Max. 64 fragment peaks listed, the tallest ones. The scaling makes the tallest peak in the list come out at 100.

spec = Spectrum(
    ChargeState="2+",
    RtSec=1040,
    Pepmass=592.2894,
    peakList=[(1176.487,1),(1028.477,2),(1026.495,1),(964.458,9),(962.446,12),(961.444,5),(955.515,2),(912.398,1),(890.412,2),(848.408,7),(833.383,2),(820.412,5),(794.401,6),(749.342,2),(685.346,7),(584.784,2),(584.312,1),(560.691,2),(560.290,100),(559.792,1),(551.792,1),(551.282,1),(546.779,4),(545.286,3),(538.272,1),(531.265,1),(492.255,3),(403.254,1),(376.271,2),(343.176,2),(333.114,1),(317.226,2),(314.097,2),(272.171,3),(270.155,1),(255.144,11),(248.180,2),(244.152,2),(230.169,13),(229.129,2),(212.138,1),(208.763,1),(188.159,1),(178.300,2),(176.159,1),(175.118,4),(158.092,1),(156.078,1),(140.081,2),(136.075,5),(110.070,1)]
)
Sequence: (tmt)-GGSGGM(ox)GYPR (high)
Modified residues: a TMT 6/10/11-plex tag on the N-terminus and oxidation on M6 | Chemical formula: C46[13C]4H79N14[15N]O16S | Calculated monoisotopic mass: 1182.5654 Da | Error: -1.0 ppm | Share of listed intensity explained: 65%
Peak labels: 136.075: imm(Y) | 158.092: y1-NH3 | 175.118: y1 | 230.169: cleaved tag | 255.144: y2-NH3 | 272.171: y2 | 492.255: y4 | 545.286: b5 | 560.290: precursor-CH4SO^2 | 685.346: b7-CH4SO | 749.342: b7 | 833.383: y9-CH4SO | 848.408: b8-CH4SO | 912.398: b8

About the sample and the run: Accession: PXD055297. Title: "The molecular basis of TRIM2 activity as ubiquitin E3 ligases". The study's record names Homo sapiens and Mus musculus. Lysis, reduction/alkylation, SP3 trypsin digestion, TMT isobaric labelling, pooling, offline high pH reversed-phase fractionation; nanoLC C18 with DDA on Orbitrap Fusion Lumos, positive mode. Sample conditions: method: TMT isobaric labelling, high pH reversed-phase fractionation, nanoLC-MS/MS DDA; fraction: fraction 7. The peptides come from proteins digested with trypsin. Tandem mass spectra were obtained by HCD.